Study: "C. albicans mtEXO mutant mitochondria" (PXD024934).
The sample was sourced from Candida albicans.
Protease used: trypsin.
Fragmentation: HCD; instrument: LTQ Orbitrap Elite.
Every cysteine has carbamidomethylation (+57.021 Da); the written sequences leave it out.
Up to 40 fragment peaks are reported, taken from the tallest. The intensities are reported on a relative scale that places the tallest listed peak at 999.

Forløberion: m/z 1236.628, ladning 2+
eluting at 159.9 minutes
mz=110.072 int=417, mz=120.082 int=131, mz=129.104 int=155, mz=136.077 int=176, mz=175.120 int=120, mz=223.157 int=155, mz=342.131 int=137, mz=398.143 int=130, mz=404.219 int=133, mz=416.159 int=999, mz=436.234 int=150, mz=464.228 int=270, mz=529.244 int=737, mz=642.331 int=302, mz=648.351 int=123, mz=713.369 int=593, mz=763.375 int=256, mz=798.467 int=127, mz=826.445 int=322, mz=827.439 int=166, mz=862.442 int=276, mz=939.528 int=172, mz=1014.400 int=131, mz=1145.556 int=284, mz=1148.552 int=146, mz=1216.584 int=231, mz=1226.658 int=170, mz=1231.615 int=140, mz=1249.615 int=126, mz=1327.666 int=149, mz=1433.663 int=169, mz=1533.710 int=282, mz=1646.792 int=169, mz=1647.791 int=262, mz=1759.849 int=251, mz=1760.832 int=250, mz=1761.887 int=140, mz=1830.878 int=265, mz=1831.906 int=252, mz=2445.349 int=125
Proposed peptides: {"DYHLIALLTSEAPNLNCVLCR": "high"}
Molecular formula: C107H174N30O33S2
Theoretical neutral mass: 2471.2301 Da
Share of listed intensity explained: 58%
Cleavages seen: 9 of 20
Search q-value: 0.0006
Neutral mass: 2471.241 Da
Residues whose order the peaks leave open: D1-H3, T9-E11, P13-C20
Peak labels: 110.072 is imm. H; 136.077 is imm. Y; 175.120 is y1; 398.143 is b3-H2O; 416.159 is b3; 529.244 is b4; 642.331 is b5; 713.369 is b6; 826.445 is b7; 939.528 is b8; 1145.556 is y9; 1216.584 is y10; 1327.666 is b12; 1533.710 is y13; 1646.792 is y14; 1647.791 is y14 isotope; 1759.849 is y15